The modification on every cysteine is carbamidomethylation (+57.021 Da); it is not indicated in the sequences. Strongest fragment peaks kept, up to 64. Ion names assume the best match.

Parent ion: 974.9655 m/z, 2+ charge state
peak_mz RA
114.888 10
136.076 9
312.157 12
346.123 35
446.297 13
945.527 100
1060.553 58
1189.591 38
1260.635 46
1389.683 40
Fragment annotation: [(446.297, "y4"), (945.527, "y9"), (1060.553, "y10"), (1189.591, "y11"), (1260.635, "y12"), (1389.683, "y13"), (312.157, "b3-H2O"), (346.123, "internal SEE")]
Likeliest peptide: ISEETEAEDPVTSDSVLK 90%
Modified residues: none | Intensity explained: 95% | Backbone bonds with an ion: 6 of 17 | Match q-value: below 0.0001 | Source protein: C3H1-type domain-containing protein (LOC101256158, A0A3Q7J096) | Protein positions: 304-321 | Species: Solanum lycopersicum | Order taken from the database: I1-T5, P10-D14, S15-K18

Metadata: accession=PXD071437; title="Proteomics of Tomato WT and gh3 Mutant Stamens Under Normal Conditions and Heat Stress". The analysed material came from Solanum lycopersicum. Conditions of this sample: strain: Micro-Tom; material: stamens from 10 mm floral buds. The protein sample was treated with trypsin for digestion. Instrument | Q Exactive.